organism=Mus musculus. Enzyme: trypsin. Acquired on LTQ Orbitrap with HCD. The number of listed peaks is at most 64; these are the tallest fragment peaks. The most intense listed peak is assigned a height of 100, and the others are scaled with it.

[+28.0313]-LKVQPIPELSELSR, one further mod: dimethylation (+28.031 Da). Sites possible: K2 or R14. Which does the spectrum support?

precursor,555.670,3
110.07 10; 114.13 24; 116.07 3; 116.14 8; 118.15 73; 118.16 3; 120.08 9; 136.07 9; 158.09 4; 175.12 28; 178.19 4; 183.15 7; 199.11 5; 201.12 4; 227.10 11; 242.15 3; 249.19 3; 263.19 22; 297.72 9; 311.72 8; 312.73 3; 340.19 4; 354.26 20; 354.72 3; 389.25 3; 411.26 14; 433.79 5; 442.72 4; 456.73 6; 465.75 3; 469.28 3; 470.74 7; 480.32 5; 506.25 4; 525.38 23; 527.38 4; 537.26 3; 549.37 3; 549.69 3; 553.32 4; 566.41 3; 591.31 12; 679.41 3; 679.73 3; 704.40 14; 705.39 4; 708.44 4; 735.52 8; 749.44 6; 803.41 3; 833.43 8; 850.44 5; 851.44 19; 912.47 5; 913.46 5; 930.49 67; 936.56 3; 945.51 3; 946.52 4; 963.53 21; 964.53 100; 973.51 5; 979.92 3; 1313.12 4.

The answer is K2, corresponding to [+28.0313]-LK[+28.0313]VQPIPELSELSR. y1 at 175.12, b4 at 525.38 and y8 at 930.49 can be matched with the modification on K2, but not with it on R14.

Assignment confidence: 0.90
Peak labels: 175.12 = y1 | 591.31 = y5 | 704.40 = y6 | 833.43 = y7 | 930.49 = y8 | 465.75 = y8(2+) | 525.38 = b4 | 263.19 = b4(2+) | 311.72 = b5(2+) | 735.52 = b6 | 158.09 = y1-17 | 913.46 = y8-17 | 114.13 = a1 | 340.19 = internal IPE